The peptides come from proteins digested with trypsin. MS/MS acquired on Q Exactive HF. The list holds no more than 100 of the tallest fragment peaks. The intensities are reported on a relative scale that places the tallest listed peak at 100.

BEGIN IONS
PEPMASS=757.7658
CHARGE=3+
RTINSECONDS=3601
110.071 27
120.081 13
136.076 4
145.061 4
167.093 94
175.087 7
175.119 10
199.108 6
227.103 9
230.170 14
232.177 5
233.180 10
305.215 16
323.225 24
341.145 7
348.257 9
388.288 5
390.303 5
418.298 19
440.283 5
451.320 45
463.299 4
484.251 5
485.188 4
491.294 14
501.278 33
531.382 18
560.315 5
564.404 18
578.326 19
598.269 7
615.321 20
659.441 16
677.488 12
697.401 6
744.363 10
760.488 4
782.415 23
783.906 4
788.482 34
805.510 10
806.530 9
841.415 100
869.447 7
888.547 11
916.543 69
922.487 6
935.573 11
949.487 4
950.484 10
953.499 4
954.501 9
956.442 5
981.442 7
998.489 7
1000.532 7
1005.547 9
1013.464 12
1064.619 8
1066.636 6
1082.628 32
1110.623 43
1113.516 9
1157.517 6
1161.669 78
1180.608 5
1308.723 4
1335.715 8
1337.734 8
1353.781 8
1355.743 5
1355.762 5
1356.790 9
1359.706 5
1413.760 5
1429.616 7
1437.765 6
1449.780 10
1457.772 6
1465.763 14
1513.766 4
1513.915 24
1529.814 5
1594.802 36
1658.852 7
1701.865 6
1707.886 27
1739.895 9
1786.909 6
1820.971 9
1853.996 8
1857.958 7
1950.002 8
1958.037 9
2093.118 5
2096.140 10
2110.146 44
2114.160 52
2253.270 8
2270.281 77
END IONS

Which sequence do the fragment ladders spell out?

Precursor m/z = 757.7658, charge = 3+, neutral mass = 2270.276 Da.

Reading the y ions from the C-terminus, with water plus a proton (19.018) as the start:
y1 451.320: +432.302 = K(+304.21)
y2 564.404: +113.084 = L/I
y3 677.488: +113.084 = L/I
y4 806.530: +129.042 = E
y5 935.573: +129.043 = E
y6 1064.619: +129.046 = E
y7 1161.669: +97.050 = P
y8 1355.743: +194.074 = H(+57.02)
y? 1853.996: +498.253 = a gap of unknown composition
Subtracting the last y ion from MH+: 417.29 = L/I with the terminal +304.21

Here is the b series, read from the N-terminus and starting from a proton (1.007):
b1 418.298: +417.291 = L/I with the terminal +304.21
b2 531.382: +113.084 = L/I
b3 659.441: +128.059 = Q
b4 788.482: +129.041 = E
b5 916.543: +128.061 = Q
b6 1110.623: +194.080 = H(+57.02)
b? 1465.763: +355.140 = a gap of unknown composition
b? 1594.802: +129.039 = E
b? 1707.886: +113.084 = L/I
b? 1820.971: +113.085 = L/I
How far from the last b ion to MH+ minus water? 432.30 = K(+304.21)

The sequence assigned to this spectrum is (tmtpro)-LIQEQH(cam)PEEELIK(tmtpro), and its computed mass is 2270.277 Da. Telling L from I takes more than these masses.

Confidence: good, 90%
Annotated peaks: 451.320 [y1], 564.404 [y2], 677.488 [y3], 806.530 [y4], 935.573 [y5], 1064.619 [y6], 1161.669 [y7], 1355.743 [y8], 1853.996 [y12], 418.298 [b1], 531.382 [b2], 659.441 [b3], 788.482 [b4], 916.543 [b5], 1110.623 [b6], 1465.763 [b9], 1594.802 [b10], 1707.886 [b11], 1820.971 [b12], 1337.734 [y8-H2O], 390.303 [a1], 760.488 [a4], 888.547 [a5], 1082.628 [a6], 1437.765 [a9], 485.188 [int PEEE], 598.269 [int PEEEL], 110.071 [imm(H)], 305.215 [tag ion]